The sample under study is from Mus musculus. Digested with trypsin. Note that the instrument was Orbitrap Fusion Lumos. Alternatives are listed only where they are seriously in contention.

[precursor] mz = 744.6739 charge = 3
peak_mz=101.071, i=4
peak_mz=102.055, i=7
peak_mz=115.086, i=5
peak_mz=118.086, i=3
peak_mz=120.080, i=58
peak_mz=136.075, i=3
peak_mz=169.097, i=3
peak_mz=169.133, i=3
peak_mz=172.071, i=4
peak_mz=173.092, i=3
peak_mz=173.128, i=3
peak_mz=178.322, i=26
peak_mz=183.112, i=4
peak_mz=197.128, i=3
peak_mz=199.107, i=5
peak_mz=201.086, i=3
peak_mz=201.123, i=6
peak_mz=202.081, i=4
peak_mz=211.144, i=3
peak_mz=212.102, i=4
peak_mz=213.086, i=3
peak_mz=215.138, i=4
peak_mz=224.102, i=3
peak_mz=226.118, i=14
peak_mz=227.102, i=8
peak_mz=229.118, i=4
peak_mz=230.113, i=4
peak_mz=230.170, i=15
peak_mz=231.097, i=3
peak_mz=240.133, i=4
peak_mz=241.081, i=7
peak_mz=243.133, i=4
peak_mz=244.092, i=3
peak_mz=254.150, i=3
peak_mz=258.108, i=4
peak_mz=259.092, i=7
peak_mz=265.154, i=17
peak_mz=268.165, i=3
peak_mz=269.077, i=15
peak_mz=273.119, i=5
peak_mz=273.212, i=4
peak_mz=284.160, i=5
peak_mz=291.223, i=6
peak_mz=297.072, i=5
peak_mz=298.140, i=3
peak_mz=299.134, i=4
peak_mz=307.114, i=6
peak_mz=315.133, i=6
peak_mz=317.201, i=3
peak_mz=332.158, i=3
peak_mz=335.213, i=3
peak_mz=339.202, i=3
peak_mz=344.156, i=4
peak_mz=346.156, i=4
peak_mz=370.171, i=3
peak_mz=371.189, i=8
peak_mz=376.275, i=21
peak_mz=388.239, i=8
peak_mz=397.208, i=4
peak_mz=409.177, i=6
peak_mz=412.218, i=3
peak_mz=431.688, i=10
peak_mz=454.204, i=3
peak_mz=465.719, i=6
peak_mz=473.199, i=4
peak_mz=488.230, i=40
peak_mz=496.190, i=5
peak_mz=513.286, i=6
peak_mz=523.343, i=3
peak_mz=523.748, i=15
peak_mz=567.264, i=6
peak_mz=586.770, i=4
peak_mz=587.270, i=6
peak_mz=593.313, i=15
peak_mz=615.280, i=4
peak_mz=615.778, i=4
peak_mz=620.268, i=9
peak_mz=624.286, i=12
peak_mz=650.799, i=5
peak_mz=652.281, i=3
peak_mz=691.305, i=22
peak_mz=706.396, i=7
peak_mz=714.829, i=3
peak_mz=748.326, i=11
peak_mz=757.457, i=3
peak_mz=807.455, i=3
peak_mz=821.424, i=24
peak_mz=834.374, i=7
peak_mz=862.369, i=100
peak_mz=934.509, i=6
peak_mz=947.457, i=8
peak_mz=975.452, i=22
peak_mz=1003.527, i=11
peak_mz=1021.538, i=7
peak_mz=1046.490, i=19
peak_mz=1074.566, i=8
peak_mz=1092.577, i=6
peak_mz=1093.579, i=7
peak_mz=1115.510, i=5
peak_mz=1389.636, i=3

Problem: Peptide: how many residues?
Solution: Residue count: 20.

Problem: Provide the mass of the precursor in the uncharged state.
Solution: Computed: 2231.000 Da. Method: (m/z − 1.00728) × 3.

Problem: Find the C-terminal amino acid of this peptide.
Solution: V, that is, valine.

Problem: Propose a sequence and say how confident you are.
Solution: {"(+229.16)-Y(+79.97)FAGNLASGGAAGATSLC(+45.99)FV": "99%"}

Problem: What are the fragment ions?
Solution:
- y1, 118.086
- imm(F), 120.080
- imm(Y), 136.075
- internal-SGG, 202.081
- internal-GAT-18, 212.102
- internal-GAT, 230.113
- tag ion, 230.170
- y2, 265.154
- internal-ASGG, 273.119
- b1, 473.199
- b2, 620.268
- b3, 691.305
- b4, 748.326
- a5, 834.374
- b5, 862.369
- a6, 947.457
- b6, 975.452
- b7, 1046.490
- b8-18, 1115.510
- b12, 1389.636

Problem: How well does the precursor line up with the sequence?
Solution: The error is +0.2 ppm relative to the theoretical m/z of 744.6738.

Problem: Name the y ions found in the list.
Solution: y1 and y2.

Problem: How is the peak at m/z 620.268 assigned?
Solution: m/z 620.268 is assigned as b2, that is, the first 2 residues (YF), charge 1+.